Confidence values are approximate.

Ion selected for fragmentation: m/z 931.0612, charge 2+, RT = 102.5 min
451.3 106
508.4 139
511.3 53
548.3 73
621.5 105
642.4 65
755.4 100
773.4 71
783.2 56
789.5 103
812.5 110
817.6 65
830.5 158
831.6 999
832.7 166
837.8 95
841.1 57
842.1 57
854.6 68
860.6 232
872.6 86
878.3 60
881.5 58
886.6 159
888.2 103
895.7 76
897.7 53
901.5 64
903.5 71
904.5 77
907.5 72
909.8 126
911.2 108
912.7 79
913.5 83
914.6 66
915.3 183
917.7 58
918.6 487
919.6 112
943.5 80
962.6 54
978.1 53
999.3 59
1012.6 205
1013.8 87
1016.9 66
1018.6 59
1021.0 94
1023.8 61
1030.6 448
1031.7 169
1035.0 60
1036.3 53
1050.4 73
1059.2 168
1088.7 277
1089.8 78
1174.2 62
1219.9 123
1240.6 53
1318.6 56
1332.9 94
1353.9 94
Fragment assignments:
mz,ion
831.6,y5
918.6,y6
1030.6,b11
1088.7,y8
1012.6,b11-18
1031.7,y7
832.7,y5 M+1
830.5,b9
508.4,y2
1219.9,y9
919.6,y6 M+1
812.5,b9-18
451.3,y1
621.5,y3
755.4,b8-18
1332.9,y10
1353.9,b14
1013.8,b11-18 M+1
943.5,b10
1089.8,y8 M+1
773.4,b8
642.4,b7
901.5,y6-17
511.3,b6-18
1240.6,b13
Top hit: SALASVIMGLSPILGK[TMTpro]
Certainty: 99%
Lower-ranked matches: nothing close
Mods: a TMTpro tag on K16
Molecular formula: C78[13C]7H150N18[15N]2O23S
Theoretical neutral mass: 1860.1079 Da
Share of listed intensity explained: 58%
Bond coverage: 9 of 15
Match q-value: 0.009
Measured neutral mass: 1860.108 Da

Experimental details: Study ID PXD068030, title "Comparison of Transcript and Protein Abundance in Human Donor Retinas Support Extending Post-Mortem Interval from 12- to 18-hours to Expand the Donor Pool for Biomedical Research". The sample was prepared from Homo sapiens. Recorded for this sample: material: retina (macular punch inferior to fovea); mixed in multiplex: post-mortem interval 12 h and 18 h, 7 donors; fraction: high pH fraction 40% acetonitrile. Peptides were produced with trypsin as the protease. Spectra were recorded on Orbitrap Eclipse using CID fragmentation. Fragment m/z values are accurate only to about 0.5.